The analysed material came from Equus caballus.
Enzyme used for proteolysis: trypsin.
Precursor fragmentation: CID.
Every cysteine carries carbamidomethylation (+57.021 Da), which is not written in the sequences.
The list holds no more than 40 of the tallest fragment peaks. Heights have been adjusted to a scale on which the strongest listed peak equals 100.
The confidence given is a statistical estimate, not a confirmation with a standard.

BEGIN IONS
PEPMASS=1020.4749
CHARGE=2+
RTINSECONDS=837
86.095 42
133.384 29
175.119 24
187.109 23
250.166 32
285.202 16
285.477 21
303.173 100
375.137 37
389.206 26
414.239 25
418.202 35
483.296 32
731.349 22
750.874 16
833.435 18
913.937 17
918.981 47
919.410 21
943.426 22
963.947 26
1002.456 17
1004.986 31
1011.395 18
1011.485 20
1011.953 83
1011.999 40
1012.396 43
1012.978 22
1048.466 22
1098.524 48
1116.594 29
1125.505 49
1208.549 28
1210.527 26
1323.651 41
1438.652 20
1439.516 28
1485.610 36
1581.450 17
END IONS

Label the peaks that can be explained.
175.119 y1, 303.173 y2, 418.202 y3, 731.349 y6, 1210.527 y10, 1323.651 y11, 1438.652 y12, 375.137 b3, 1208.549 b10, 943.426 y8-17, 187.109 a2, 1011.485 parent-18^2, 1011.953 parent-17^2, 86.095 immonium L/I

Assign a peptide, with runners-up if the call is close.
1. DVCKVDLYSQTGQQDQR (near certain, 99%)

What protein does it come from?
A-kinase anchoring protein 4 (AKAP4, F6Y5Z4), residues 14 to 30.

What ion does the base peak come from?
Ion: y2. m/z: 303.173. Corresponds to the last 2 residues (QR), charge 1+.